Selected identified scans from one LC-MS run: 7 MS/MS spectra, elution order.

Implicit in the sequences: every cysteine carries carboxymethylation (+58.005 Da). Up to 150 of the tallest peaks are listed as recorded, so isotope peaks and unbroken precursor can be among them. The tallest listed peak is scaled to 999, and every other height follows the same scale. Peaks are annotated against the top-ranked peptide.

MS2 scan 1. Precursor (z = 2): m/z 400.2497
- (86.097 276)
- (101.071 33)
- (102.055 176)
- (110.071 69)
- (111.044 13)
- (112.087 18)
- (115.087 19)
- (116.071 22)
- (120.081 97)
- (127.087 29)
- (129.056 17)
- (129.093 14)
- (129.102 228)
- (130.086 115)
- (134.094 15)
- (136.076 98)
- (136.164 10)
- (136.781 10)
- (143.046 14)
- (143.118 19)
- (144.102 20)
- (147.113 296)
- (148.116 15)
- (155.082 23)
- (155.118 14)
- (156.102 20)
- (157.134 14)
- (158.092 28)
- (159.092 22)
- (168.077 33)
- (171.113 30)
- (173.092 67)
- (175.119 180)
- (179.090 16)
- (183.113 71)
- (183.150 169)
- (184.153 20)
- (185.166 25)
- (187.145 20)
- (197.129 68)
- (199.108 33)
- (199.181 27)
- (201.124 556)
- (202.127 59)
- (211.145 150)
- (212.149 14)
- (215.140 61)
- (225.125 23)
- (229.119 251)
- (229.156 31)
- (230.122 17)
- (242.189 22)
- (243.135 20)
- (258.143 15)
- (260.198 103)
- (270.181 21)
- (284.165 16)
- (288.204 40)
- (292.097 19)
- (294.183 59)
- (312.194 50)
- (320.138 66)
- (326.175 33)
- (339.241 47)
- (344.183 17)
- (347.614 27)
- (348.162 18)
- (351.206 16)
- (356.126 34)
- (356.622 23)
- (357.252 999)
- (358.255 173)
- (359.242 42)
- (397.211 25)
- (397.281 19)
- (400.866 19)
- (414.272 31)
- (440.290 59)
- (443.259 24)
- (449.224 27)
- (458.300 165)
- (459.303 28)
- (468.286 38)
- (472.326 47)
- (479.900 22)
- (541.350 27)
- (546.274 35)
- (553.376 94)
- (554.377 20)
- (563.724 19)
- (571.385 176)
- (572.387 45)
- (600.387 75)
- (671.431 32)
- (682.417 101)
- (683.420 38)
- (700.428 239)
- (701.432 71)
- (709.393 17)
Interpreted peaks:
y1 147.11
y2 260.20
y3 357.25
y4 458.30
y5 571.39
y6 700.43
b2 229.12
b4 443.26
y1-18 129.10
y1-17 130.09
y2-18 242.19
y3-18 339.24
y4-18 440.29
y5-18 553.38
y6-18 682.42
a2 201.12
int(TP-28) 171.11
int(PL-28) 183.15
int(LT-28) 187.15
int(LT-18) 197.13
int(TP) 199.11
int(PL) 211.15
int(LT) 215.14
int(EL-18) 225.13
int(EL) 243.14
int(LTP-18) 294.18
int(LTP) 312.19
int(ELT-18) 326.18
int(ELT) 344.18
immonium L/I 86.10
immonium E 102.06
y1 M+1 148.12
int(PL-28) M+1 184.15
a2 M+1 202.13
int(PL) M+1 212.15
b2 M+1 230.12
y3 M+1 358.26
y4 M+1 459.30
y5-18 M+1 554.38
y5 M+1 572.39
y6-18 M+1 683.42
y6 M+1 701.43
Best hit: VELTPLK [confident]

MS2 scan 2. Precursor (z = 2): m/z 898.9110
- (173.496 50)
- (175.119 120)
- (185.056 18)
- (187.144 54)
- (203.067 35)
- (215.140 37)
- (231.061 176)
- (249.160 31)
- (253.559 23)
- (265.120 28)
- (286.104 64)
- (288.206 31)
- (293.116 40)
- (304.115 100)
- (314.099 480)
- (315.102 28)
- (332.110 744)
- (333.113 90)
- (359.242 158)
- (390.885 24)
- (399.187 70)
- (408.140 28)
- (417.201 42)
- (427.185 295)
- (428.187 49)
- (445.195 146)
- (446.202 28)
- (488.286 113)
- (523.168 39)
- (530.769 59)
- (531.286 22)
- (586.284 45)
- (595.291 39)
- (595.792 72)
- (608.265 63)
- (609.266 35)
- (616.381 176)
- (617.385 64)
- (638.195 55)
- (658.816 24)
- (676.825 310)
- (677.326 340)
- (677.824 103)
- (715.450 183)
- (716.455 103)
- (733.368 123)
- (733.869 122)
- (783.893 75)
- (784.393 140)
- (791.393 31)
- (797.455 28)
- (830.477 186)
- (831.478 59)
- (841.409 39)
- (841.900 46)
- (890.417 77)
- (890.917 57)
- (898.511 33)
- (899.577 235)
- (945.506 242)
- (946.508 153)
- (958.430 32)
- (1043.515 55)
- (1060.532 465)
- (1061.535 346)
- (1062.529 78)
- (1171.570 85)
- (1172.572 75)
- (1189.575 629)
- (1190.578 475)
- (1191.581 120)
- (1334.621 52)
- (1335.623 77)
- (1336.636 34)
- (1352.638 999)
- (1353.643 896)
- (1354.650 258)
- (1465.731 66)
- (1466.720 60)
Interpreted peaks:
y1 175.12
y2 288.21
y3 359.24
y4 488.29
y5 616.38
y6 715.45
y7 830.48
y8 945.51
y9 1060.53
y9(2+) 530.77
y10 1189.58
y10(2+) 595.29
y11 1352.64
y11(2+) 676.83
y12 1465.73
y12(2+) 733.37
y13(2+) 783.89
y14(2+) 841.41
b2 231.06
b3 332.11
b4 445.20
b5 608.27
y9-17 1043.52
y10-18 1171.57
y10-18(2+) 586.28
y11-18 1334.62
y11-17 1335.62
b3-18 314.10
b4-18 427.19
a2 203.07
a3 304.12
a4 417.20
int(TI-28) 187.14
int(TI) 215.14
int(YE-28) 265.12
int(YE) 293.12
int(YED) 408.14
int(YEDD) 523.17
b3-18 M+1 315.10
b3 M+1 333.11
b4-18 M+1 428.19
b4 M+1 446.20
b5 M+1 609.27
y5 M+1 617.39
y11(2+) M+1 677.33
y11(2+) M+2 677.82
y6 M+1 716.46
y12(2+) M+1 733.87
y13(2+) M+1 784.39
y7 M+1 831.48
y8 M+1 946.51
y9 M+1 1061.54
y9 M+2 1062.53
y10-18 M+1 1172.57
y10 M+1 1190.58
y10 M+2 1191.58
y11-17 M+1 1336.64
y11 M+1 1353.64
y11 M+2 1354.65
Best hit: DDTIYEDDDVKEAIR [confident]

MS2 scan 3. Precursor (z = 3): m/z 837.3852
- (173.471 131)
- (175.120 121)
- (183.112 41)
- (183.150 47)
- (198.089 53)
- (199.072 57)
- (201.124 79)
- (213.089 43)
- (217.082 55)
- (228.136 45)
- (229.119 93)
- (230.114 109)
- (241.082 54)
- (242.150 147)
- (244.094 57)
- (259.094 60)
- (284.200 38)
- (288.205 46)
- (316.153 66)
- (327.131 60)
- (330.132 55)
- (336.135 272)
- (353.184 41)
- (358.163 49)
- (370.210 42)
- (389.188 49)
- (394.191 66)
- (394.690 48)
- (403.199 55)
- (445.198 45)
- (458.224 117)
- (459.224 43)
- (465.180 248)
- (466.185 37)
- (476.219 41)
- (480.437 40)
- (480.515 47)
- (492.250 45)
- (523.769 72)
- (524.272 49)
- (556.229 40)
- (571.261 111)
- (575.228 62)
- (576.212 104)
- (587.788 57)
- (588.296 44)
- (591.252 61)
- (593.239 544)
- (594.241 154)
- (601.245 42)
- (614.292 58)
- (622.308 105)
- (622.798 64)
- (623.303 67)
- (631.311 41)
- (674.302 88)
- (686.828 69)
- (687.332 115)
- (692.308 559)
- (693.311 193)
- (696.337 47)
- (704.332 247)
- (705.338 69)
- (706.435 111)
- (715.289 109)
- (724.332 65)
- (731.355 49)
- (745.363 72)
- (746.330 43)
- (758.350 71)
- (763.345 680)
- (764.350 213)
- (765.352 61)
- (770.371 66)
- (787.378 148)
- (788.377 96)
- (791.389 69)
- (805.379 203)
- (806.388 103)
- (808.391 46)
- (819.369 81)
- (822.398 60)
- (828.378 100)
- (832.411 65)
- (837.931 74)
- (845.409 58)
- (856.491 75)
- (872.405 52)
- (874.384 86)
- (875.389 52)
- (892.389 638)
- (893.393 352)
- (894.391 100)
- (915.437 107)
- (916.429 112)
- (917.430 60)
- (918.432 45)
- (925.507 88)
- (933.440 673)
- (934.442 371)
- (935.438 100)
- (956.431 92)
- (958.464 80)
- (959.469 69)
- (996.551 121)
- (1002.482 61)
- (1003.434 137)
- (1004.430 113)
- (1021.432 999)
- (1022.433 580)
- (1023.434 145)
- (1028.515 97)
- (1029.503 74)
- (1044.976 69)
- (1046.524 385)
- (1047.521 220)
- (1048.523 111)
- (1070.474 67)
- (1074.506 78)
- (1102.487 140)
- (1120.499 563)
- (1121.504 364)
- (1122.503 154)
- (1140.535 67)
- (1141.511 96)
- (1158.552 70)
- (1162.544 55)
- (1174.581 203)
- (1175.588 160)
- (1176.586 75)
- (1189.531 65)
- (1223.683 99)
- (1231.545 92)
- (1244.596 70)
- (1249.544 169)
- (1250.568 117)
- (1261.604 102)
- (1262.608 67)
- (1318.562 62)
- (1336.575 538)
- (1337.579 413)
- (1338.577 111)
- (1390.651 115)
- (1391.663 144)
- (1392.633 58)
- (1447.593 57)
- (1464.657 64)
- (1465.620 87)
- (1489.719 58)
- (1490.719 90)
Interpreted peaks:
y1 175.12
y2 336.14
y3 465.18
y4 593.24
y5 692.31
y6 763.35
y7 892.39
y8 1021.43
y9 1120.50
y10 1249.54
y11 1336.58
b3 389.19
b4 476.22
b5 591.25
b6 704.33
b7 805.38
b7(2+) 403.20
b8 933.44
b9 1046.52
b9(2+) 523.77
b10 1174.58
b10(2+) 587.79
b11 1261.60
b11(2+) 631.31
b12 1390.65
b13 1489.72
b13(2+) 745.36
y4-18 575.23
y4-17 576.21
y5-18 674.30
y7-18 874.38
y9-18 1102.49
y10-18 1231.55
y11-18 1318.56
y12-17 1447.59
b7-18 787.38
b7-18(2+) 394.19
b8-18 915.44
b8-18(2+) 458.22
b9-18 1028.52
b9-17 1029.50
b11-17 1244.60
b11-18(2+) 622.31
b11-17(2+) 622.80
b12-18(2+) 686.83
int(ES-18) 199.07
int(DL-28) 201.12
int(ES) 217.08
int(VQ) 228.14
int(DL) 229.12
int(TQ) 230.11
int(EE-18) 241.08
int(QL) 242.15
int(EE) 259.09
int(SDL) 316.15
int(EEA) 330.13
int(EVE) 358.16
int(QLQ) 370.21
int(ESDL) 445.20
b7-18(2+) M+1 394.69
y3 M+1 466.19
b9(2+) M+1 524.27
y4 M+1 594.24
b11-17(2+) M+1 623.30
b12-18(2+) M+1 687.33
y5 M+1 693.31
b6 M+1 705.34
y6 M+1 764.35
y6 M+2 765.35
b7-18 M+1 788.38
b7 M+1 806.39
y7-18 M+1 875.39
y7 M+1 893.39
y7 M+2 894.39
b8 M+1 934.44
b8 M+2 935.44
y8 M+1 1022.43
y8 M+2 1023.43
b9 M+1 1047.52
b9 M+2 1048.52
y9 M+1 1121.50
y9 M+2 1122.50
b10 M+1 1175.59
b10 M+2 1176.59
b11 M+1 1262.61
y11 M+1 1337.58
y11 M+2 1338.58
b12 M+1 1391.66
b13 M+1 1490.72
Best hit: KMESDLTQLQSEVEEAVQECR [confident]

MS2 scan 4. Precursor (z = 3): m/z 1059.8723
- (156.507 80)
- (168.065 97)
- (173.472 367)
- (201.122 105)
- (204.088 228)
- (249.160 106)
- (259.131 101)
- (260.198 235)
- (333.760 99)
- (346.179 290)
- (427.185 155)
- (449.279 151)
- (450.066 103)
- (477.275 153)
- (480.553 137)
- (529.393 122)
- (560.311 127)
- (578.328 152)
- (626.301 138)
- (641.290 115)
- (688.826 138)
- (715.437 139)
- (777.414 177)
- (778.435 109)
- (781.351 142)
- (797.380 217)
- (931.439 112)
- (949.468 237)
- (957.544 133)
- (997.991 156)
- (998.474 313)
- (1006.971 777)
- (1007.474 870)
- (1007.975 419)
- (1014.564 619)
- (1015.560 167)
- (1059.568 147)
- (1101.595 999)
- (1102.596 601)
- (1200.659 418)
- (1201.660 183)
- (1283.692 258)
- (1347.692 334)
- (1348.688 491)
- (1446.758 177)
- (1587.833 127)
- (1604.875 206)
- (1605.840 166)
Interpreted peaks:
y2 260.20
y6 715.44
y8 957.54
y9 1014.56
y10 1101.60
y11 1200.66
y12 1347.69
y13 1446.76
b2 201.12
b4 477.28
b5 578.33
b7 777.41
b9 949.47
y15-17 1587.83
b3-18 346.18
b5-18 560.31
b9-18 931.44
a4 449.28
int(PAEE) 427.19
y9 M+1 1015.56
y10 M+1 1102.60
y11 M+1 1201.66
y12 M+1 1348.69
Best hit: VTYLTAQGDPAEEVVGTVM[+15.9949]VSGNQNDLLLK [fairly confident]

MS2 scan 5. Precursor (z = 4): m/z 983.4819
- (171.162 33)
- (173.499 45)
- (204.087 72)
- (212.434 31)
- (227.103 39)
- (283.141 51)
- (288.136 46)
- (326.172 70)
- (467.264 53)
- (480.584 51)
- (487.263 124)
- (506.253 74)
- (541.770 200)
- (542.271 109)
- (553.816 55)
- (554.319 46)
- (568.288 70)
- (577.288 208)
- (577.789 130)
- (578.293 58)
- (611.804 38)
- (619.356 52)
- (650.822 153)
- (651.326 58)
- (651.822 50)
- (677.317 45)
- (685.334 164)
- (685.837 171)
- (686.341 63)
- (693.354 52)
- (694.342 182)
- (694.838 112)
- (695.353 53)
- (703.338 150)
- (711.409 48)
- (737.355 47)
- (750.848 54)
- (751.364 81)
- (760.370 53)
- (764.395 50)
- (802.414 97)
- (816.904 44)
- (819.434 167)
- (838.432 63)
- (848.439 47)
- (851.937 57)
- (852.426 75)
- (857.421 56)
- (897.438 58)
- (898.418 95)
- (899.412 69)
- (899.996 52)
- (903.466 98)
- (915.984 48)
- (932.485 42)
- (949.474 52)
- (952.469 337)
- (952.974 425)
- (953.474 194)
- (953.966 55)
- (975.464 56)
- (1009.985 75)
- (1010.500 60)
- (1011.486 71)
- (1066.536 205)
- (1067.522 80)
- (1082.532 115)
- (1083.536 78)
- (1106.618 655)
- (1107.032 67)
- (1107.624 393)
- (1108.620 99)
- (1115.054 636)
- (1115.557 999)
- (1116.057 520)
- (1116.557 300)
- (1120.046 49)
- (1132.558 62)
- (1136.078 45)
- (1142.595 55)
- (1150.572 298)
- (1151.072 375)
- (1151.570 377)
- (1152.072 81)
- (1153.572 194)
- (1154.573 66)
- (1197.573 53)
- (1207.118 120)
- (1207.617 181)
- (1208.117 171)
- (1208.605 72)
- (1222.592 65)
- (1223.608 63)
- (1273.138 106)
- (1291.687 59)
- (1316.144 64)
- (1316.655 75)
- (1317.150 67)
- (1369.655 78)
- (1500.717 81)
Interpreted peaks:
y4 487.26
y6 703.34
y7 802.41
y8 903.47
y9 1066.54
y11 1222.59
y11(2+) 611.80
y12(2+) 693.35
y17(2+) 952.47
y18(2+) 1009.99
y20(2+) 1115.05
y21(2+) 1150.57
y22(2+) 1207.12
y24(2+) 1316.14
b9 898.42
b10 1011.49
b10(2+) 506.25
b11 1082.53
b11(2+) 541.77
b12 1153.57
b12(2+) 577.29
b13(2+) 650.82
b14(2+) 694.34
y6-18 685.33
b12-18(2+) 568.29
b14-18 1369.66
b15-18 1500.72
b15-18(2+) 750.85
int(PLD) 326.17
b11(2+) M+1 542.27
b12(2+) M+1 577.79
b12(2+) M+2 578.29
b13(2+) M+1 651.33
b13(2+) M+2 651.82
y6-18 M+1 686.34
b14(2+) M+1 694.84
y17(2+) M+1 952.97
y17(2+) M+2 953.47
b11 M+1 1083.54
y20(2+) M+1 1115.56
y20(2+) M+2 1116.06
y20(2+) M+3 1116.56
y21(2+) M+1 1151.07
y21(2+) M+2 1151.57
y21(2+) M+3 1152.07
b12 M+1 1154.57
y22(2+) M+1 1207.62
y22(2+) M+2 1208.12
y24(2+) M+1 1316.66
y24(2+) M+2 1317.15
Best hit: HPPPAPADDLAAFSMLAPLDPLGHNYGVYTVTDQSPR [fairly confident]

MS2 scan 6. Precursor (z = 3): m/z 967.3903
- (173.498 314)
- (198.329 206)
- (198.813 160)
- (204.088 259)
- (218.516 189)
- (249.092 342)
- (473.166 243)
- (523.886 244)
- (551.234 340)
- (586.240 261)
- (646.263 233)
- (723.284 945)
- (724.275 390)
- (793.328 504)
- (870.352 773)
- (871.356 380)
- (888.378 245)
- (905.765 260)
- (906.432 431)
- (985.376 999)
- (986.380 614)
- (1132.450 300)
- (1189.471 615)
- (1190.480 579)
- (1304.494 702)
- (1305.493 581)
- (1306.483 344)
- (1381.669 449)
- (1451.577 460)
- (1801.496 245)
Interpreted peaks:
y5 551.23
y7 723.28
y8 870.35
y9 985.38
y10 1132.45
y11 1189.47
y12 1304.49
y13 1451.58
b2 249.09
b5 646.26
b6 793.33
y11-18(2+) 586.24
y8 M+1 871.36
y9 M+1 986.38
y11 M+1 1190.48
y12 M+1 1305.49
Best hit: M[+15.9949]TYAYFLGGDAGDAFDGFDFGDDSSDK [fairly confident]

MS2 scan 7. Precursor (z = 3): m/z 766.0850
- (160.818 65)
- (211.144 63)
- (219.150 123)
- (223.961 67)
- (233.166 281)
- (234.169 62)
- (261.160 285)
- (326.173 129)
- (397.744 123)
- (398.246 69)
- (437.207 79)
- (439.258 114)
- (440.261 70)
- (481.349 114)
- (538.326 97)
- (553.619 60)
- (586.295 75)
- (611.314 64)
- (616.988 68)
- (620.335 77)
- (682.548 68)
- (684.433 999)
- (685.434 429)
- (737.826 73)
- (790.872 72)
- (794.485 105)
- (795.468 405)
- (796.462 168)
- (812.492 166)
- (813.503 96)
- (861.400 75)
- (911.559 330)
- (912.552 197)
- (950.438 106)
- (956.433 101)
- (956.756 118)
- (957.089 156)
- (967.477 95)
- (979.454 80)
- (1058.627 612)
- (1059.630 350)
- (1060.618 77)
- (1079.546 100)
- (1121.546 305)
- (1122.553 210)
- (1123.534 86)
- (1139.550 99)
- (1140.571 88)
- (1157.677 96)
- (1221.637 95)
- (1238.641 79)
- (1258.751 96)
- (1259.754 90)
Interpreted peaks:
y6 684.43
y7 812.49
y8 911.56
y9 1058.63
y11 1258.75
b2 261.16
b10 967.48
b12 1139.55
b13 1238.64
y7-18 794.49
y7-17 795.47
y7-18(2+) 397.74
b12-18 1121.55
a2 233.17
int(PL) 211.14
int(PLD) 326.17
int(PLDL) 439.26
int(PLDLV) 538.33
a2 M+1 234.17
y7-18(2+) M+1 398.25
int(PLDL) M+1 440.26
y6 M+1 685.43
y7 M+1 813.50
y9 M+1 1059.63
b12-18 M+1 1122.55
y11 M+1 1259.75
Best hit: FLFGGLAGM[+15.9949]GATVFVQPLDLVK [fairly confident]

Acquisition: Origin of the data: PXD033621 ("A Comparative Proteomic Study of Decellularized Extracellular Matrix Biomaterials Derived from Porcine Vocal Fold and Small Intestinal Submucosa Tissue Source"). Taxon: Sus scrofa. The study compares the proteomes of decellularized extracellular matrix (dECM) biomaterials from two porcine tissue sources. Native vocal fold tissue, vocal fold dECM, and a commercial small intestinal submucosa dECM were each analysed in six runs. Sample conditions: material: vocal fold; treatment: decellularized. Enzyme: trypsin. The data come from Orbitrap Fusion.